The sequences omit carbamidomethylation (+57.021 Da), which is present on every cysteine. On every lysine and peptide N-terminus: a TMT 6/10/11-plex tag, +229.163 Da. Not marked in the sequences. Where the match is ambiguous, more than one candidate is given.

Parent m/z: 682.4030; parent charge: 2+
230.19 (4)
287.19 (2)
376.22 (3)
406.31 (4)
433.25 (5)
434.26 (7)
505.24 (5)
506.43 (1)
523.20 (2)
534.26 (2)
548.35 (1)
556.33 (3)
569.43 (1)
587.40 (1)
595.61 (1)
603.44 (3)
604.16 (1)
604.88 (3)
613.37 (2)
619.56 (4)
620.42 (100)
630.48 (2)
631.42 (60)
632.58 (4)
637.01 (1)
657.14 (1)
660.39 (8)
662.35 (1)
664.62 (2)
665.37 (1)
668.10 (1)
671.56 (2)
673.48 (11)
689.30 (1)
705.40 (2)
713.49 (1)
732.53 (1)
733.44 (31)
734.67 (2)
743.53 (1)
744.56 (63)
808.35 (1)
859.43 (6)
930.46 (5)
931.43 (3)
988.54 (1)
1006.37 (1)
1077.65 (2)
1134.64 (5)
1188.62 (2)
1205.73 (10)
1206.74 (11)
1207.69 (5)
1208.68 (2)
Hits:
  GFADIPTGK | high, 99%
Chemical formula: C57[13C]8H104N12[15N]2O17
Theoretical neutral mass: 1362.7913 Da
Mass error: +0.1 ppm
Backbone bonds with an ion: 8 of 8
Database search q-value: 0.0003
Protein match: Centromere protein F (CENPF, P49454)
Protein positions: 2988-2996
Protein's organism: Homo sapiens
Precursor neutral mass: 1362.791 Da
Residues the ladder does not order: none
What each peak is:
230.19 (4) = unassigned
287.19 (2) = b1
376.22 (3) = y1
406.31 (4) = a2
433.25 (5) = y2
434.26 (7) = b2
505.24 (5) = b3
506.43 (1) = b3 M+1
523.20 (2) = unassigned
534.26 (2) = y3
548.35 (1) = unassigned
556.33 (3) = unassigned
569.43 (1) = unassigned
587.40 (1) = unassigned
595.61 (1) = unassigned
603.44 (3) = unassigned
604.16 (1) = unassigned
604.88 (3) = unassigned
613.37 (2) = unassigned
619.56 (4) = unassigned
620.42 (100) = b4
630.48 (2) = unassigned
631.42 (60) = y4
632.58 (4) = y4 M+1
637.01 (1) = unassigned
657.14 (1) = unassigned
660.39 (8) = unassigned
662.35 (1) = unassigned
664.62 (2) = unassigned
665.37 (1) = unassigned
668.10 (1) = unassigned
671.56 (2) = unassigned
673.48 (11) = precursor-18^2
689.30 (1) = unassigned
705.40 (2) = a5
713.49 (1) = unassigned
732.53 (1) = unassigned
733.44 (31) = b5
734.67 (2) = unassigned
743.53 (1) = unassigned
744.56 (63) = y5
808.35 (1) = unassigned
859.43 (6) = y6
930.46 (5) = y7
931.43 (3) = b7
988.54 (1) = unassigned
1006.37 (1) = unassigned
1077.65 (2) = unassigned
1134.64 (5) = unassigned
1188.62 (2) = unassigned
1205.73 (10) = unassigned
1206.74 (11) = unassigned
1207.69 (5) = unassigned
1208.68 (2) = unassigned

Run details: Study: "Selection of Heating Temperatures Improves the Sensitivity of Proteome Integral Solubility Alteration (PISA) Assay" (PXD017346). The analysed material came from Homo sapiens. Sample details: material: cell line lysate. Digestion was done with trypsin. Run on Orbitrap Fusion, fragmented with CID. The fragment scans are low resolution (about ±0.5 m/z).